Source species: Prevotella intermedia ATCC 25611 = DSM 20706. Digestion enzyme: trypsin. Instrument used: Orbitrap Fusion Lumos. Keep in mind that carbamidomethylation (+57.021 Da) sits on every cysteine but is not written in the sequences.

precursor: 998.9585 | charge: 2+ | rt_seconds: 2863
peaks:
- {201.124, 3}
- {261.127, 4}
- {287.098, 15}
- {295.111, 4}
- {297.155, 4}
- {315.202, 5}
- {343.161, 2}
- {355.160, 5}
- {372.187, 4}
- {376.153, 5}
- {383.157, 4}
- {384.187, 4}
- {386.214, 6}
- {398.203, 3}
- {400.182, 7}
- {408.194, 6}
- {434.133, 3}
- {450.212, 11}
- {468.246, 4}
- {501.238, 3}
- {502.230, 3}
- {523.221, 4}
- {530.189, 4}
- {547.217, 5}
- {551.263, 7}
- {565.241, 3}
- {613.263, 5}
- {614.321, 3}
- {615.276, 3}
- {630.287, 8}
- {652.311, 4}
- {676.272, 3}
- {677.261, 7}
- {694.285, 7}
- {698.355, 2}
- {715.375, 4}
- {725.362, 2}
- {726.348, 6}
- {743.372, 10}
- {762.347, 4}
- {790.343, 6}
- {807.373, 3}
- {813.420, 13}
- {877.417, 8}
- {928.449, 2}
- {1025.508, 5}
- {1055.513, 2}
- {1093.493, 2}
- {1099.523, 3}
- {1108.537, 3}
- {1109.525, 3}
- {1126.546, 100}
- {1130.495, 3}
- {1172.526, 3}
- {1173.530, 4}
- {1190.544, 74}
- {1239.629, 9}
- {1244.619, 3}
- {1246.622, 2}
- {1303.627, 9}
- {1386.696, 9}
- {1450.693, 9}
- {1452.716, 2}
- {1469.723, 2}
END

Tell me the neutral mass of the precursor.
1995.902 Da, calculated as (m/z − 1.00728) × 2.

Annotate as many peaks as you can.
287.098 -> b_3, 343.161 -> NDL internal, 372.187 -> a_4, 376.153 -> DLM[Oxidation] internal, 383.157 -> b_4-NH3, 386.214 -> y_3-CH4SO, 400.182 -> b_4, 408.194 -> LM[Oxidation]F internal, 450.212 -> y_3, 501.238 -> y_4-CH4SO, 523.221 -> DLM[Oxidation]F internal, 530.189 -> b_5-NH3, 547.217 -> b_5, 565.241 -> y_4, 614.321 -> y_5-CH4SO, 630.287 -> b_6-CH4SO, 652.311 -> y_11^2, 676.272 -> b_6-H2O, 677.261 -> b_6-NH3, 694.285 -> b_6, 743.372 -> b_7-CH4SO, 790.343 -> b_7-NH3, 807.373 -> b_7, 813.420 -> y_7-CH4SO, 877.417 -> y_7, 928.449 -> y_8-CH4SO, 1093.493 -> y_9, 1126.546 -> y_10-CH4SO, 1172.526 -> y_10-H2O, 1173.530 -> b_11-H2O, 1190.544 -> y_10, 1239.629 -> y_11-CH4SO, 1303.627 -> y_11, 1386.696 -> y_12-CH4SO, 1450.693 -> y_12

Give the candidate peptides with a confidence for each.
GNDLM[Oxidation]FIPTDAQIDQM[Oxidation]R
Conf.: 0.99

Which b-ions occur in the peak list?
b3, b4, b5, b6 and b7.

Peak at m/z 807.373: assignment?
Identity of m/z 807.373: b_7 - the first 7 residues (GNDLMFI), charge 1+.

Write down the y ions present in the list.
y3, y4, y7, y9, y10, y11 and y12.

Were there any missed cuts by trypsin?
No missed sites.